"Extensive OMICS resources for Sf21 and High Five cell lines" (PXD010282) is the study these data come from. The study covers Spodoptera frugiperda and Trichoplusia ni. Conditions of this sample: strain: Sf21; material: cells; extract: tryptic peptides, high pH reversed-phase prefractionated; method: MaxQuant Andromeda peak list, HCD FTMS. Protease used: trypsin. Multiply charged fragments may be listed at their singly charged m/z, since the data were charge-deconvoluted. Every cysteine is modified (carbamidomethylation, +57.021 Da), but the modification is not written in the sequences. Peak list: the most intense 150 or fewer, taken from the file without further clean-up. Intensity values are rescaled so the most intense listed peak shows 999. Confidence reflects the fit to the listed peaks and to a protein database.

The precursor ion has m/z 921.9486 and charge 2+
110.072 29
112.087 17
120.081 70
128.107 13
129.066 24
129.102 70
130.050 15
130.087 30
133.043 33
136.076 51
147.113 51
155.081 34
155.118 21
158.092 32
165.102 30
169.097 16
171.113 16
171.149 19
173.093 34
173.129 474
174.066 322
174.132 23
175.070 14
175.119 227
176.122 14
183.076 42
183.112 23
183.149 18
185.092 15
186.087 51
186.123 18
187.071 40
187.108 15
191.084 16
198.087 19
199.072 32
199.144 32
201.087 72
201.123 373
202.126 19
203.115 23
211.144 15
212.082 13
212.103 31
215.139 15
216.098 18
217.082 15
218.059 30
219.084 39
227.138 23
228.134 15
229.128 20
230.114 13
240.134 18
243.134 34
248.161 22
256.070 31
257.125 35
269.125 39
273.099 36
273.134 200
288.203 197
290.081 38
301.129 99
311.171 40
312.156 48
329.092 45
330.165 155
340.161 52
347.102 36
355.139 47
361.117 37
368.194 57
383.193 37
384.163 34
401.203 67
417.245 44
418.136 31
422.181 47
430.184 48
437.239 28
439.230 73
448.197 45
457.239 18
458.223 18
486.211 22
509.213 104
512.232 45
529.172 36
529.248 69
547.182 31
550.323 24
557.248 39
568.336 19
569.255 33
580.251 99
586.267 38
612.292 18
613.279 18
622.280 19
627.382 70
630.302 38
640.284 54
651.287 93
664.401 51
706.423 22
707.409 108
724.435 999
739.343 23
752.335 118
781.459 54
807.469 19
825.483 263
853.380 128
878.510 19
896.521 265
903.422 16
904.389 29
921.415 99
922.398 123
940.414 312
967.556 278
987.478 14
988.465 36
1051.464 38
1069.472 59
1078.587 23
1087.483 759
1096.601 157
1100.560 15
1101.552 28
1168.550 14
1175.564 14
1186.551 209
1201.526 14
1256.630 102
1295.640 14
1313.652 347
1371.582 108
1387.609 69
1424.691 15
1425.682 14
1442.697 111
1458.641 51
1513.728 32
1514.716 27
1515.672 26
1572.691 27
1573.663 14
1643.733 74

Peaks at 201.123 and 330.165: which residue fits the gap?
That is a gap of 129.042, so it matches glutamate (E) (residue mass 129.043).

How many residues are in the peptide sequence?
The peptide is 17 residues long.

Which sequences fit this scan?
SLEAEGCEAATPPLELR [99%]

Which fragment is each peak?
112.087 R-NH3 immonium, 133.043 C(cam) immonium, 155.081 internal-AT-H2O, 158.092 y1-NH3, 173.093 internal-AT, 173.129 a2, 174.132 a2 isotope, 175.119 y1, 176.122 y1 isotope, 183.076 internal-EA-H2O, 183.112 b2-H2O, 183.149 internal-PL-CO, 187.071 internal-EG, 201.087 internal-EA, 201.123 b2, 202.126 b2 isotope, 211.144 internal-PL, 215.139 internal-LE-CO, 218.059 internal-GC, 243.134 internal-LE, 288.203 y2, 290.081 internal-CE, 312.156 b3-H2O, 329.092 internal-EGC-H2O, 330.165 b3, 347.102 internal-EGC, 361.117 internal-CEA, 383.193 b4-H2O, 401.203 b4, 417.245 y3, 418.136 internal-AEGC, 437.239 internal-PPLE, 512.232 b5-H2O, 550.323 internal-PPLEL, 569.255 b6-H2O, 627.382 y5, 706.423 y6-H2O, 707.409 y6-NH3, 724.435 y6, 807.469 y7-H2O, 825.483 y7, 878.510 y8-H2O, 896.521 y8, 967.556 y9, 1078.587 y10-H2O, 1096.601 y10, 1256.630 y11, 1295.640 y12-H2O, 1313.652 y12, 1424.691 y13-H2O, 1425.682 y13-H2O isotope, 1442.697 y13, 1513.728 y14

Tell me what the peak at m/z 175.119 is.
m/z 175.119 is due to y1, that is, the last residue (R), charge 1+.

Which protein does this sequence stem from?
Protein split ends-like isoform X1 (LOC118271764, A0A9R0ET94, Spodoptera frugiperda), residues 3958 to 3974 (other genes whose proteins hold it: 1).